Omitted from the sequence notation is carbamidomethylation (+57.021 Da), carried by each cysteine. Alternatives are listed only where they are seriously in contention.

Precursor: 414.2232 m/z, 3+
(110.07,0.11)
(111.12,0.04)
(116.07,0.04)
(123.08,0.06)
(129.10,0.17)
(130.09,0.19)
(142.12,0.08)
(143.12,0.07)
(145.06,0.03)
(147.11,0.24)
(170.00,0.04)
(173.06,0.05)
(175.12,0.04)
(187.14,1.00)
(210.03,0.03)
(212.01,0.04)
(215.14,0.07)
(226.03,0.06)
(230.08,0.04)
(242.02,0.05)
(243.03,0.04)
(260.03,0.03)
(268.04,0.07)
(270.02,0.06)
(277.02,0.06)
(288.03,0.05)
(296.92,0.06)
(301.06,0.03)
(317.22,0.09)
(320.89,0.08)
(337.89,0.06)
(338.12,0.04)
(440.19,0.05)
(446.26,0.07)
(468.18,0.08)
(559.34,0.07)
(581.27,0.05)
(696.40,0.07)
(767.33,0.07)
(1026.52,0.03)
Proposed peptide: TIDGGTHIEGLK
Certainty: 99%
Modifications: none | Formula: C53H89N15O19 | Matched intensity: 62% | Backbone bonds with an ion: 6 of 11 | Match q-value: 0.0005
Ion assignments:
(110.07,0.11) (imm H)
(111.12,0.04) (n/a)
(116.07,0.04) (n/a)
(123.08,0.06) (n/a)
(129.10,0.17) (y1-18)
(130.09,0.19) (y1-17)
(142.12,0.08) (n/a)
(143.12,0.07) (n/a)
(145.06,0.03) (internal-DG-28)
(147.11,0.24) (y1)
(170.00,0.04) (n/a)
(173.06,0.05) (internal-DG)
(175.12,0.04) (n/a)
(187.14,1.00) (a2)
(210.03,0.03) (n/a)
(212.01,0.04) (n/a)
(215.14,0.07) (b2)
(226.03,0.06) (n/a)
(230.08,0.04) (internal-DGG)
(242.02,0.05) (n/a)
(243.03,0.04) (n/a)
(260.03,0.03) (n/a)
(268.04,0.07) (n/a)
(270.02,0.06) (n/a)
(277.02,0.06) (n/a)
(288.03,0.05) (n/a)
(296.92,0.06) (n/a)
(301.06,0.03) (n/a)
(317.22,0.09) (y3)
(320.89,0.08) (n/a)
(337.89,0.06) (n/a)
(338.12,0.04) (n/a)
(440.19,0.05) (n/a)
(446.26,0.07) (y4)
(468.18,0.08) (n/a)
(559.34,0.07) (y5)
(581.27,0.05) (n/a)
(696.40,0.07) (y6)
(767.33,0.07) (n/a)
(1026.52,0.03) (y10)

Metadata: The sample under study is from Synechococcus elongatus PCC 7942 = FACHB-805. Recorded for this sample: strain: PCC 7942; material: cells; genotype: sucrose export strain (CscB-SPS); extract: streptavidin-enriched biotinylated proteins; comparison: RpaA-APEX2 bait versus parent strain without fusion. The proteins underwent trypsin digestion. The data come from Q Exactive. Charge deconvolution was applied to those fragments whose charge was readable.